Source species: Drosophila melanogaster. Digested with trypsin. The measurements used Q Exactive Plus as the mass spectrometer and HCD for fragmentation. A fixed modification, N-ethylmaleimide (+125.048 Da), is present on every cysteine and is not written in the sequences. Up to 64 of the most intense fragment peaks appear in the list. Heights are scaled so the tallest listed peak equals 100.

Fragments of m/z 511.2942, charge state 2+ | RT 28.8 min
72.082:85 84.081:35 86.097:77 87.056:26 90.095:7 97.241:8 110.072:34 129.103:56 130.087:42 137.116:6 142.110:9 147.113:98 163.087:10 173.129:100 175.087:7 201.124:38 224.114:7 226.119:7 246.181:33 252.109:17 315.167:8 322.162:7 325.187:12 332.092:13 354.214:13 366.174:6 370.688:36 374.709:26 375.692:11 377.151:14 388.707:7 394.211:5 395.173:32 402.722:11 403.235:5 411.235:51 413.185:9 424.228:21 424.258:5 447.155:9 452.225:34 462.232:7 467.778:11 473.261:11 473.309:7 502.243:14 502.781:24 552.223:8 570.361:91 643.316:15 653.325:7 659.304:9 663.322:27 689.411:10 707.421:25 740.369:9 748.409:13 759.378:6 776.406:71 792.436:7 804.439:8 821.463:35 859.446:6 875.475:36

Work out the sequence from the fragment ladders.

The precursor at m/z 511.2942 with charge 2+ has a neutral mass of 1020.574 Da.

y series (read from the C-terminus; start 19.018, water plus a proton):
y1 147.113: +128.095 = K
y2 246.181: +99.068 = V
y4 473.309: +227.128 = a gap that may be A + R, or L/I + N, or Q + V (this step gives no order)
y5 570.361: +97.052 = P
y6 707.421: +137.060 = H
y7 821.463: +114.042 = N
MH+ exceeds the last y ion by 200.12, corresponding to a gap that may be L/I + S, or T + V (this step gives no order)

The b-ion series, read from the N-terminus, with a start of 1.007 (one proton):
b2 201.124: +200.117 = a gap that may be L/I + S, or T + V (this step gives no order)
b3 315.167: +114.043 = N
b4 452.225: +137.058 = H
b6 663.322: +211.097 = a gap that may be N + P (this step gives no order)
b7 776.406: +113.084 = L/I
b8 875.475: +99.069 = V
Subtract the last b ion from the whole peptide (MH+, less water): 128.10 = K

From b 663.322, y 473.309 and the neutral mass: 114.04 = N

That gives [200.117 Da]NHPNLVK; these steps do not settle the rest. Any L could be I.

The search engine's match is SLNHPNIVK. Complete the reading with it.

Gap 200.117 -> SL (200.116)
Its calculated mass is 1020.572 Da, and the precursor gives 1020.574.

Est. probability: 99%
Peak labels: [(147.11, "y1 +K"), (246.18, "y2 +V"), (473.31, "y4 +NI"), (570.36, "y5 +P"), (707.42, "y6 +H"), (354.21, "y6 2+"), (821.46, "y7 +N"), (411.24, "y7 2+"), (467.78, "y8 2+ +L"), (201.12, "b2 +SL"), (315.17, "b3 +N"), (452.23, "b4 +H"), (663.32, "b6 +PN"), (776.41, "b7 +I"), (388.71, "b7 2+"), (875.48, "b8 +V"), (129.10, "y1-H2O"), (130.09, "y1-NH3"), (804.44, "y7-NH3"), (402.72, "y7-NH3 2+"), (759.38, "b7-NH3"), (173.13, "a2"), (424.23, "a4"), (748.41, "a7"), (502.78, "prec-NH3 2+"), (224.11, "int NH-CO"), (252.11, "int NH"), (325.19, "int PNI"), (424.26, "int PNIV"), (72.08, "imm. V"), (84.08, "imm. K-NH3"), (86.10, "imm. L/I"), (87.06, "imm. N"), (110.07, "imm. H")]